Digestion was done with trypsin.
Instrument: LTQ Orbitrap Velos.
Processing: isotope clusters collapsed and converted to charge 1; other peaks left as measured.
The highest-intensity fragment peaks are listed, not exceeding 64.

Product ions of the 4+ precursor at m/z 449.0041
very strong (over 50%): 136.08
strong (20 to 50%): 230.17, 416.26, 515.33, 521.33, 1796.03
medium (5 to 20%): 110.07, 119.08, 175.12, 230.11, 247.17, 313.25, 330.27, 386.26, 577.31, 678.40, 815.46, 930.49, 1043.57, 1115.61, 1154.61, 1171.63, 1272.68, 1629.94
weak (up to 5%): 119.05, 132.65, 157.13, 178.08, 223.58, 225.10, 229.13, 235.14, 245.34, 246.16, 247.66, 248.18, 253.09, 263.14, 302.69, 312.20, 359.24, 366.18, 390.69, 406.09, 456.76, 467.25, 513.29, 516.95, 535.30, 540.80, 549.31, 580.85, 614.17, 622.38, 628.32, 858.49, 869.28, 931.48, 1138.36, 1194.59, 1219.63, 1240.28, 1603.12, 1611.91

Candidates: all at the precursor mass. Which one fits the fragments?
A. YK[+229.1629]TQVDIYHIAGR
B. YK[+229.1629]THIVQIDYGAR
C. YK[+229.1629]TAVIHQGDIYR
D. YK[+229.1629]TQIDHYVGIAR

Candidate D. How many b and y ions does each candidate match? 9 for A, 8 for B, 7 for C and 15 for D.

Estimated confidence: confident
Peak assignments:
175.12  y1
246.16  y2
359.24  y3
416.26  y4
515.33  y5
678.40  y6
815.46  y7
930.49  y8
1043.57  y9
1171.63  y10
1272.68  y11
1629.94  y12
521.33  b2
622.38  b3
1115.61  b7
229.13  y2-NH3
1154.61  y10-NH3
577.31  y10-H2O^2+
628.32  y11-NH3^2+
1611.91  y12-H2O
302.69  b3-H2O^2+
549.31  b7-H2O^2+
225.10  internal-DH-CO
230.11  internal-TQ
235.14  internal-YV-CO
253.09  internal-DH
263.14  internal-YV
110.07  imm H
136.08  imm Y
230.17  cleaved tag